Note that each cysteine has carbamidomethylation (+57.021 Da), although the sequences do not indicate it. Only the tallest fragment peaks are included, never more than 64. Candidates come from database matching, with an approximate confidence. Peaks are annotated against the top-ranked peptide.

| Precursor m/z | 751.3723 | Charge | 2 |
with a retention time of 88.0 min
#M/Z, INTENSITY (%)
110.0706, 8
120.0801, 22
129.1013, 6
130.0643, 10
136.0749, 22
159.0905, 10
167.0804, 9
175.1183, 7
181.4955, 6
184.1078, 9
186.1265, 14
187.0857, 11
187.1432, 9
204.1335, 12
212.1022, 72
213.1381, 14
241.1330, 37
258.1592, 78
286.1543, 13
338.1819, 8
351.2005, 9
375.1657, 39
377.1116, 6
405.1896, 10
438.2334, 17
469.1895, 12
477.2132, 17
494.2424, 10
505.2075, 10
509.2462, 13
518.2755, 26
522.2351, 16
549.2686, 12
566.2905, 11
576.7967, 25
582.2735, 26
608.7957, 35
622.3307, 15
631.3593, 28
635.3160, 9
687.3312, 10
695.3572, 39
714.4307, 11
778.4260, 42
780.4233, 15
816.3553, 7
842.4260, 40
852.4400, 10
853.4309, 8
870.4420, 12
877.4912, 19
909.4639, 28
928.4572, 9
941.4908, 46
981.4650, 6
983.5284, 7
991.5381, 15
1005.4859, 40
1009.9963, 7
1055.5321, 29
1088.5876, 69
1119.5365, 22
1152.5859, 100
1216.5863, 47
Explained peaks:
- 175.1183: y1 +R
- 469.1895: y3 +M[Oxidation]M[Oxidation]
- 582.2735: y4 +L
- 695.3572: y5 +L
- 842.4260: y6 +F
- 1005.4859: y7 +Y
- 1119.5365: y8 +N
- 1216.5863: y9 +P
- 608.7957: y9^2
- 286.1543: b2 +WV
- 405.1896: y3-CH4SO
- 518.2755: y4-CH4SO
- 631.3593: y5-CH4SO
- 778.4260: y6-CH4SO
- 941.4908: y7-CH4SO
- 1055.5321: y8-CH4SO
- 1152.5859: y9-CH4SO
- 576.7967: y9-CH4SO^2
- 258.1592: a2
- 375.1657: PNY internal
- 522.2351: PNYF internal
- 635.3160: PNYFL internal
- 120.0801: Imm-F
- 136.0749: Imm-Y
- 159.0905: Imm-W
First choice: WVPNYFLLM[Oxidation]M[Oxidation]R (99%)
PTMs: oxidation on M9 and oxidation on M10
Theoretical neutral mass: 1500.7258 Da
Cleavages seen: 8 of 10
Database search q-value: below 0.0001
From protein: Serine/threonine-protein kinase ROP18 (ROP18, Q2PAY2)
Neutral mass: 1500.730 Da

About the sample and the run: Source organism: Toxoplasma gondii ME49. Sample details: strain: ME49; extract: in-gel tryptic digest. The sample was digested using trypsin. Source instrument: Orbitrap Eclipse.